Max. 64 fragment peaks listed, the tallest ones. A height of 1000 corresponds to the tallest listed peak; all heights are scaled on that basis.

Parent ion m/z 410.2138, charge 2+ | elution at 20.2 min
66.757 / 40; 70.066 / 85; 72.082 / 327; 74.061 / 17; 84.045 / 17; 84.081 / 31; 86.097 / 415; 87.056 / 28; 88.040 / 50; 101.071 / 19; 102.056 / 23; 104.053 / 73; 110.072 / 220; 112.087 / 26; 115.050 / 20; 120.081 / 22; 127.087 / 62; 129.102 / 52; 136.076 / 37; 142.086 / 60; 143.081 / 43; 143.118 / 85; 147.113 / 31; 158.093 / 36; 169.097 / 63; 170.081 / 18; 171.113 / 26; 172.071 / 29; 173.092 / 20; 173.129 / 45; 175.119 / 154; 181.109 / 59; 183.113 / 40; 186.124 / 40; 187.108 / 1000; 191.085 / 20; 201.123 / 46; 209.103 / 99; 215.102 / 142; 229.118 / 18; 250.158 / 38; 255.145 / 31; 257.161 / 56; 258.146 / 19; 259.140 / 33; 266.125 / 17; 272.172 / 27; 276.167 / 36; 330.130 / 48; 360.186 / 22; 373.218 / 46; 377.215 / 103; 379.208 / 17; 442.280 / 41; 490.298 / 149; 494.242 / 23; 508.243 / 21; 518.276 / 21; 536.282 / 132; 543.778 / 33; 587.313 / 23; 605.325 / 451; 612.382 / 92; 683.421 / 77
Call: DVDLTTR, 0.99
Modified residues: none
Chemical formula: C33H58N10O14
Explained intensity: 60%
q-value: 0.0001
Protein: Inosine-5'-monophosphate dehydrogenase (guaB, Q1D5W4)
Precursor neutral mass: 818.413 Da
Residues whose order the peaks leave open: D1-V2
Peak annotations:
66.757 / 40 = ?; 70.066 / 85 = ?; 72.082 / 327 = imm V; 74.061 / 17 = imm T; 84.045 / 17 = ?; 84.081 / 31 = ?; 86.097 / 415 = imm L/I; 87.056 / 28 = ?; 88.040 / 50 = a1; 101.071 / 19 = ?; 102.056 / 23 = ?; 104.053 / 73 = ?; 110.072 / 220 = ?; 112.087 / 26 = imm R-17; 115.050 / 20 = ?; 120.081 / 22 = ?; 127.087 / 62 = ?; 129.102 / 52 = ?; 136.076 / 37 = ?; 142.086 / 60 = ?; 143.081 / 43 = ?; 143.118 / 85 = ?; 147.113 / 31 = ?; 158.093 / 36 = y1-17; 169.097 / 63 = ?; 170.081 / 18 = ?; 171.113 / 26 = ?; 172.071 / 29 = ?; 173.092 / 20 = ?; 173.129 / 45 = ?; 175.119 / 154 = y1; 181.109 / 59 = ?; 183.113 / 40 = ?; 186.124 / 40 = ?; 187.108 / 1000 = a2; 191.085 / 20 = ?; 201.123 / 46 = internal DL-28; 209.103 / 99 = ?; 215.102 / 142 = b2; 229.118 / 18 = internal DL; 250.158 / 38 = ?; 255.145 / 31 = ?; 257.161 / 56 = ?; 258.146 / 19 = ?; 259.140 / 33 = y2-17; 266.125 / 17 = ?; 272.172 / 27 = ?; 276.167 / 36 = y2; 330.130 / 48 = b3; 360.186 / 22 = y3-17; 373.218 / 46 = ?; 377.215 / 103 = y3; 379.208 / 17 = ?; 442.280 / 41 = ?; 490.298 / 149 = y4; 494.242 / 23 = ?; 508.243 / 21 = ?; 518.276 / 21 = ?; 536.282 / 132 = ?; 543.778 / 33 = ?; 587.313 / 23 = y5-18; 605.325 / 451 = y5; 612.382 / 92 = ?; 683.421 / 77 = ?

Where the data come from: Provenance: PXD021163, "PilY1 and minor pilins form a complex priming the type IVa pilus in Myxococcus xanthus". This sample is of Myxococcus xanthus DK 1622 origin. Sample details: strain: DK1622 derivative. Peptides were produced with trypsin as the protease. Instrument: Q Exactive.